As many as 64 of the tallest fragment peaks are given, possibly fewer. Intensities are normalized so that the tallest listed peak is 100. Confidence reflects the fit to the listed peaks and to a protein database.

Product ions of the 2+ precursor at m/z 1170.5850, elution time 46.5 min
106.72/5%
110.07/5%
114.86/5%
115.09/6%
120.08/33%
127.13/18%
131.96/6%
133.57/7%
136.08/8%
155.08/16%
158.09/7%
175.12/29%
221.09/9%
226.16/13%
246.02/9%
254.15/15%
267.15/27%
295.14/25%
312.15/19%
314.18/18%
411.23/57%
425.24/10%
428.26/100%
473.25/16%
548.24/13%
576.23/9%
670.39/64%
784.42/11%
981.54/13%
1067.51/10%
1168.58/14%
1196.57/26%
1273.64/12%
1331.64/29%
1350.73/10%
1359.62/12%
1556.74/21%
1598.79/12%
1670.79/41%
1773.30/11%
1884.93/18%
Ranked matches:
1. FFYGLRPGEEYPVDLEPGVR (90%)
Calculated monoisotopic mass: 2339.1586 Da | Mass error: -1.4 ppm | Explained intensity: 79% | Bond coverage: 8 of 19 | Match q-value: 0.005 | Precursor neutral mass: 2339.155 Da | Termini: one end was not made by the enzyme | Residues the ladder does not order: Y3-R6, P7-E9, P12-D14, L15-E16, P17-V19
Labelled peaks: [(175.12, "y1"), (428.26, "y4"), (670.39, "y6"), (981.54, "y9"), (1273.64, "y11"), (1556.74, "y14"), (295.14, "b2"), (784.42, "b6"), (1067.51, "b9"), (1196.57, "b10"), (1359.62, "b11"), (1670.79, "b14"), (158.09, "y1-NH3"), (314.18, "y3-NH3"), (411.23, "y4-NH3"), (267.15, "a2"), (1331.64, "a11"), (155.08, "internal PG"), (221.09, "internal YG"), (254.15, "internal PGV"), (312.15, "internal PVD"), (425.24, "internal PVDL"), (576.23, "internal PGEEY"), (120.08, "Imm-F"), (136.08, "Imm-Y")]

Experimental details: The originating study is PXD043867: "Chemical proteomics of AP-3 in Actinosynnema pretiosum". The biological source of the sample is Actinosynnema pretiosum. The study asks which proteins of the ansamitocin P-3 (AP-3) producer Actinosynnema pretiosum bind its own product. Cell lysates were photo-crosslinked with an AP-3-derived diazirine-alkyne probe (QG-YNE) or a control probe lacking AP-3 (dead-YNE), enriched on streptavidin, and compared by TMT 2-plex in three assays with different UV exposure times. The sample: strain: ATCC 31280; material: mycelium cell lysate; genotype: wild type; extract: photoaffinity probe pull-down, streptavidin enrichment; tmt mix: dead-YNE control probe (126) and QG-YNE AP-3 probe (127). The peptides come from proteins digested with trypsin. Instrument: Orbitrap Fusion Lumos (fragmentation by HCD).